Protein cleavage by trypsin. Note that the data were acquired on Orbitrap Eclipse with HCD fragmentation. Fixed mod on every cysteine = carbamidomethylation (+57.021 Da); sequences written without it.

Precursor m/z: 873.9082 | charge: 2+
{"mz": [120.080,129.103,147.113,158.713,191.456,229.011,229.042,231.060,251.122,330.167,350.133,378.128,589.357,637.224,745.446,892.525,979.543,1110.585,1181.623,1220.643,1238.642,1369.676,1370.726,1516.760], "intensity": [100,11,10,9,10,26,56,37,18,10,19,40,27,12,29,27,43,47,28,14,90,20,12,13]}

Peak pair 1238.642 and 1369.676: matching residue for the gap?
With a residue mass of 131.040, methionine (M) matches the gap of 131.034.

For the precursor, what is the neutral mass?
The m/z less the proton mass (1.00728), all multiplied by 2, is 1745.802 Da.

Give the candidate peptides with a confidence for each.
N[Deamidated]DFMGAMSFGVSELLK
Assignment confidence: 95%
Lower-ranked matches: none

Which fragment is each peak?
immonium F: 120.080
y1-H2O: 129.103
y1: 147.113
b2: 231.060
internal SEL: 330.167
a3: 350.133
b3: 378.128
y5: 589.357
b6: 637.224
y7: 745.446
y8: 892.525
y9: 979.543
y10: 1110.585
y11: 1181.623
y12-H2O: 1220.643
y12: 1238.642
y13: 1369.676
y14: 1516.760

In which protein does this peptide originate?
Protein kinase C gamma type (PRKCG, P05129), residues 253 to 268.